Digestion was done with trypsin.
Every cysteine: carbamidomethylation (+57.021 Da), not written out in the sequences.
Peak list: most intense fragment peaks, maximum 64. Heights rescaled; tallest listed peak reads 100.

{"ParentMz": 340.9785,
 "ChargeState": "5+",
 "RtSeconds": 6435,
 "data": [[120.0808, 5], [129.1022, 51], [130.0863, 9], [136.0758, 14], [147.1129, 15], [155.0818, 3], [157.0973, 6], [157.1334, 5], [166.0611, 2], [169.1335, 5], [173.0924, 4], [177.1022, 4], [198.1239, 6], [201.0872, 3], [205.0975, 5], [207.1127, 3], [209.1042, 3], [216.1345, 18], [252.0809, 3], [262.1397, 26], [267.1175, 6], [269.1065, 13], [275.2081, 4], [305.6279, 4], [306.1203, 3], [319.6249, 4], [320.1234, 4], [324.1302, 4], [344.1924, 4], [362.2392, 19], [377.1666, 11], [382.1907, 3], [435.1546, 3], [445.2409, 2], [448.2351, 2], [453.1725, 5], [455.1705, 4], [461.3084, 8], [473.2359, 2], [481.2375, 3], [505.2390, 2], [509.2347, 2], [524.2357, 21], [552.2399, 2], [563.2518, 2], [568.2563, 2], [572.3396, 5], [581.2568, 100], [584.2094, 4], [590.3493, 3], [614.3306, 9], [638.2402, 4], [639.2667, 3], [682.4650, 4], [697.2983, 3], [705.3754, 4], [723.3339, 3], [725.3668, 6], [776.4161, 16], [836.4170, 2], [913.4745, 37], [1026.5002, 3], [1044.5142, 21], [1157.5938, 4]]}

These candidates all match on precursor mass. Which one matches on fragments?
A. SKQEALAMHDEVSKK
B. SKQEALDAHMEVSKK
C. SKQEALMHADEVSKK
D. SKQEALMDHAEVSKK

The answer is SKQEALMHADEVSKK, option C.

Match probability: 99%
Peak assignments: y1 (147.11) | y2 (275.21) | y3 (362.24) | y4 (461.31) | y5 (590.35) | y6 (705.38) | y7 (776.42) | y8 (913.47) | y9 (1044.51) | y10 (1157.59) | b2 (216.13) | b3 (344.19) | b4 (473.24) | y1-H2O (129.10) | y1-NH3 (130.09) | y5-H2O (572.34) | y8-H2O²⁺ (448.24) | y9-H2O (1026.50) | b2-H2O (198.12) | a4 (445.24) | HAD internal (324.13) | LMH internal (382.19) | HADE internal (453.17) | MHAD internal (455.17)